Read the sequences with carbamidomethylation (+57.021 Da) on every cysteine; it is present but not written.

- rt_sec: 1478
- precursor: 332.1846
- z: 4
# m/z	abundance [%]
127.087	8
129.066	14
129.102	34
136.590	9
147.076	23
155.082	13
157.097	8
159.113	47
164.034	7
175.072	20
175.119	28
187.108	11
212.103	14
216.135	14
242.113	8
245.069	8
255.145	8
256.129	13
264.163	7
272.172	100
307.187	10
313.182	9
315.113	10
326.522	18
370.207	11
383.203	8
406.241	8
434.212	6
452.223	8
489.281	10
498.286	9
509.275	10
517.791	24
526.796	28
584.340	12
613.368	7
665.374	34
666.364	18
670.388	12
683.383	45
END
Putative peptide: SSVGPSKPVSQPR, 99%
Modified residues: none | Formula: C56H96N18O19 | Protein match: Spindlin-1 (SPIN1, Q9Y657) | Position in protein: 38-50 | Species: Homo sapiens | Observed mass: 1324.709 Da | Order taken from the database: P5-S6, P8-Q11
Peak identities: 127.087 = int(GP-CO), 129.102 = int(VG-CO), 136.590 = y2^2, 147.076 = a2, 155.082 = int(GP), 157.097 = int(VG), 159.113 = int(SV-CO), 175.072 = b2, 175.119 = y1, 187.108 = int(SV), 216.135 = int(SK), 242.113 = int(GPS), 255.145 = y2-NH3, 256.129 = b3-H2O, 272.172 = y2, 370.207 = int(GPSK), 383.203 = y3-NH3, 406.241 = y7^2, 489.281 = y9-H2O^2, 498.286 = y9^2, 509.275 = int(PVSQP), 517.791 = y10-H2O^2, 526.796 = y10^2, 665.374 = y6-H2O, 683.383 = y6

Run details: Species sampled: Homo sapiens. Protein digestion was performed with trypsin. Precursor fragmentation: HCD.